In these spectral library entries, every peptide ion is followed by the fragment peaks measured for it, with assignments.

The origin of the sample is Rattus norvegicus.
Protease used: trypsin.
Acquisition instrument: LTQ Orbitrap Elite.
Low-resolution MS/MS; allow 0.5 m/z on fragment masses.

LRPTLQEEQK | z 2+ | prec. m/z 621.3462
[194.11,2];
[211.20,5];
[239.18,6];
[240.18,8];
[241.11,5];
[253.15,43];
[254.33,4];
[257.19,14] <y2-H2O>;
[258.16,22] <y2-NH3>;
[259.20,5];
[270.21,25] <b2>;
[271.30,2];
[275.23,9] <y2>;
[369.26,6];
[386.26,18] <y3-H2O>;
[387.20,5];
[404.45,7] <y3>;
[440.36,3] <a4>;
[468.42,3] <b4>;
[498.36,4];
[515.35,5] <y4-H2O>;
[533.44,8] <y4>;
[537.38,2];
[553.45,4] <a5>;
[564.74,2];
[569.39,2];
[581.47,19] <b5>;
[582.53,5] <b5 13C>;
[603.45,3];
[604.34,2];
[612.72,2];
[613.64,4];
[643.48,4] <y5-H2O>;
[644.46,3];
[645.39,2];
[661.47,5] <y5>;
[681.62,2];
[698.49,3];
[709.52,33] <b6>;
[710.59,14] <b6 13C>;
[774.56,7] <y6>;
[810.61,5] <a7>;
[811.67,2];
[826.56,6];
[827.53,3];
[838.53,46] <b7>;
[839.57,19] <b7 13C>;
[840.59,3];
[939.62,3] <a8>;
[940.66,2];
[954.66,6] <y8-H2O>;
[955.67,6];
[956.73,4];
[967.65,100] <b8>;
[968.60,40] <b8 13C>;
[969.64,9];
[972.62,81] <y8>;
[973.60,33] <y8 13C>;
[974.65,7];
[1095.69,28] <b9>;
[1096.77,23] <b9 13C>;
[1097.80,8];
[1113.87,6];
[1114.76,3]
Est. probability: 99%